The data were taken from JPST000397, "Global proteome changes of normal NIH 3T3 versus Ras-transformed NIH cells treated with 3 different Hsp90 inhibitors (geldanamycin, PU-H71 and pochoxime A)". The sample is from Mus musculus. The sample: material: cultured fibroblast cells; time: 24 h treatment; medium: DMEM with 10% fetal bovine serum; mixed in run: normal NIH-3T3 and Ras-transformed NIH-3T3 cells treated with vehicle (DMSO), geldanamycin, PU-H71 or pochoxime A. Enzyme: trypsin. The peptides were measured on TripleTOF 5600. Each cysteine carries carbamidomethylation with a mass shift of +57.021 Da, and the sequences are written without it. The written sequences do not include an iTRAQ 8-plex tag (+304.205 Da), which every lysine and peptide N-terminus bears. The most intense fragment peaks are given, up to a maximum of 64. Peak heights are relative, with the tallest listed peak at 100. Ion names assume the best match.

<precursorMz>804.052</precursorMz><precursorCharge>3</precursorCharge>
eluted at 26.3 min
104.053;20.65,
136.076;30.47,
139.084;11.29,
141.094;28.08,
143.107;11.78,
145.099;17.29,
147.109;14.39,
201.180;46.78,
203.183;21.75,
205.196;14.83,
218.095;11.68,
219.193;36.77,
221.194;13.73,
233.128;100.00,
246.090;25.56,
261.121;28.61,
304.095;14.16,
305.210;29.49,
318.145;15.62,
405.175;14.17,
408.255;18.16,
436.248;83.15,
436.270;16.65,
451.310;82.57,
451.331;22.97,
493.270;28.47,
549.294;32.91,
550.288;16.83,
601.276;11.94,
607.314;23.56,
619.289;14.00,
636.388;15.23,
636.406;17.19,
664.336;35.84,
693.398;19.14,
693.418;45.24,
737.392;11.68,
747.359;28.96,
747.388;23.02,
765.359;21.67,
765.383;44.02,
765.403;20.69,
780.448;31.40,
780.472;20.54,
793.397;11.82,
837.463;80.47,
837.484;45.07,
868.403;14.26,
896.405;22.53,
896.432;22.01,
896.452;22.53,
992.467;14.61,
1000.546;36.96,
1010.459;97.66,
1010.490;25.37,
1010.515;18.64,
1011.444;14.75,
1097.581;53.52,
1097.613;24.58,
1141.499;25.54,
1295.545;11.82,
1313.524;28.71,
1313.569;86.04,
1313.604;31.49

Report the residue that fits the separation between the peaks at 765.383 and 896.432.
Peak-to-peak difference 131.049; matches methionine (M), residue mass 131.040.

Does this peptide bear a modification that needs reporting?
Negative.

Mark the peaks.
104.053 is imm(M), 136.076 is imm(Y), 218.095 is int MN-CO, 233.128 is int PY-CO, 246.090 is int MN, 261.121 is int PY, 304.095 is int MGD, 305.210 is whole tag, 318.145 is int PYG, 405.175 is int PYGS, 408.255 is a1, 436.248 is b1, 451.310 is y1, 493.270 is b2, 549.294 is y8(2+), 550.288 is b3, 607.314 is b4, 636.406 is y3, 664.336 is b5, 693.418 is y4, 737.392 is a6, 747.388 is b6-H2O, 765.383 is b6, 780.448 is y5, 837.463 is y6, 896.432 is b7, 992.467 is b8-H2O, 1000.546 is y7, 1010.459 is b8, 1097.581 is y8, 1141.499 is b9, 1295.545 is b11-H2O, 1313.569 is b11

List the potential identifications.
MGGGGTMNMGDPYGSGGQK
How sure: near certain

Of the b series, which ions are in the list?
b1, b2, b3, b4, b5, b6, b7, b8, b9 and b11.